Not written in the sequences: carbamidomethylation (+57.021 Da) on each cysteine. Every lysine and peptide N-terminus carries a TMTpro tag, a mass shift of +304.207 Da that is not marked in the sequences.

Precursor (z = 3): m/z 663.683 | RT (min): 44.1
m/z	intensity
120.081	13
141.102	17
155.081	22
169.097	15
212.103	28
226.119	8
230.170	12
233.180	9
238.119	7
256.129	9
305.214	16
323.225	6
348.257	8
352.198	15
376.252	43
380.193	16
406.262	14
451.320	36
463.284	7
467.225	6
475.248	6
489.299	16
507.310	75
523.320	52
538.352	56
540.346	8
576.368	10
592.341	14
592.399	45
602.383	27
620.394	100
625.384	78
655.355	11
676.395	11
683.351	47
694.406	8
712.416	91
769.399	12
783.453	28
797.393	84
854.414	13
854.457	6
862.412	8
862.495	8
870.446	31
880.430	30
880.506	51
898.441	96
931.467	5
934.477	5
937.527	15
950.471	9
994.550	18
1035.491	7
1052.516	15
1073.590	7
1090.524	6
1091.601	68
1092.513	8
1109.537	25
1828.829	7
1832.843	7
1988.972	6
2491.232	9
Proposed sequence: AFCNTPGGPASSSK
Confidence in the match: 99%
Theoretical neutral mass: 1988.0283 Da
Cleavages seen: 13 of 13
Protein: Oxysterol-binding protein (Osbp2, D3ZHG4)
Residues: 402-415
Protein's organism: Rattus norvegicus
Residues whose order the peaks leave open: none
Matched peaks:
m/z 451.320: y1
m/z 538.352: y2
m/z 625.384: y3
m/z 712.416: y4
m/z 783.453: y5
m/z 880.506: y6
m/z 937.527: y7
m/z 994.550: y8
m/z 1091.601: y9
m/z 376.252: b1
m/z 523.320: b2
m/z 683.351: b3
m/z 797.393: b4
m/z 898.441: b5
m/z 1052.516: b7
m/z 1109.537: b8
m/z 694.406: y4-H2O
m/z 862.495: y6-H2O
m/z 1073.590: y9-H2O
m/z 880.430: b5-H2O
m/z 1035.491: b7-NH3
m/z 1092.513: b8-NH3
m/z 348.257: a1
m/z 655.355: a3
m/z 769.399: a4
m/z 870.446: a5
m/z 141.102: internal PA-CO
m/z 155.081: internal PG
m/z 169.097: internal PA
m/z 212.103: internal PGG
m/z 226.119: internal GPA
m/z 238.119: internal TPG-H2O
m/z 256.129: internal TPG
m/z 380.193: internal PGGPA
m/z 467.225: internal PGGPAS
m/z 120.081: F immonium
m/z 305.214: whole tag

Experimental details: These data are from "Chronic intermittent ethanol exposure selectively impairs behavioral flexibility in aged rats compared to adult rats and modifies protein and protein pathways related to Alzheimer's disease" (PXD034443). Sample species: Rattus norvegicus. Sample conditions: material: hippocampus; time: aged (70 weeks old at start); tmt mix: ethanol gavage and water gavage rats; fraction: 9. Protein digestion was performed with trypsin. Instrument for these spectra: Q Exactive HF.